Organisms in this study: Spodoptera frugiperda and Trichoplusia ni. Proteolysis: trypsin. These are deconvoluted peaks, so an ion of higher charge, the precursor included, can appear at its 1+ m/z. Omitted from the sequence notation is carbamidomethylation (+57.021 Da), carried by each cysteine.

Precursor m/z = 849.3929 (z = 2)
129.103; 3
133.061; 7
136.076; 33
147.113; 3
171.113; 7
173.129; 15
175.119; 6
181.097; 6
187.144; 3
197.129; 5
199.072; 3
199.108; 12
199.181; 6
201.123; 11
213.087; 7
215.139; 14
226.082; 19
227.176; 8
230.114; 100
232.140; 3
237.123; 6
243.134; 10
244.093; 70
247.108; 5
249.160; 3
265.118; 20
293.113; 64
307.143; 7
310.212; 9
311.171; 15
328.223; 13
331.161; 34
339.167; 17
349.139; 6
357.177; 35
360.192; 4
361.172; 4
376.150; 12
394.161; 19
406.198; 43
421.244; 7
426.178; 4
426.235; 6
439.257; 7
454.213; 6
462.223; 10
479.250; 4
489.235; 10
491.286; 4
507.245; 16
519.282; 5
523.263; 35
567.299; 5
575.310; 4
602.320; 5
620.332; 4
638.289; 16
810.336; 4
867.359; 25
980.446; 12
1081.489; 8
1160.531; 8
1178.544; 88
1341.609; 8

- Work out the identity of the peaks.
  175.12 is y1 +R; 232.14 is y2 +G; 523.26 is y5 +GAY; 638.29 is y6 +D; 810.34 is y8 +GD; 867.36 is y9 +G; 980.45 is y10 +L; 1081.49 is y11 +T; 1178.54 is y12 +P; 1341.61 is y13 +Y; 244.09 is b2 +EN; 357.18 is b3 +L; 1160.53 is y12-H2O; 226.08 is b2-H2O; 339.17 is b3-H2O; 426.24 is internal-PTLGG; 136.08 is immonium Y

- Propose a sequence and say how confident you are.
  1. ENLYPTLGGDDGAYGR (near certain, 99%)

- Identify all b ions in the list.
  b2 and b3.

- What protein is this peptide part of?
  Vacuolar protein sorting-associated protein 45 (LOC118274551, A0A2H1V8P9, Spodoptera frugiperda), residues 488 to 503.

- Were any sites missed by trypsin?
  Missed cleavages: none.

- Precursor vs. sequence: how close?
  Computed m/z 849.3919, giving +1.2 ppm error.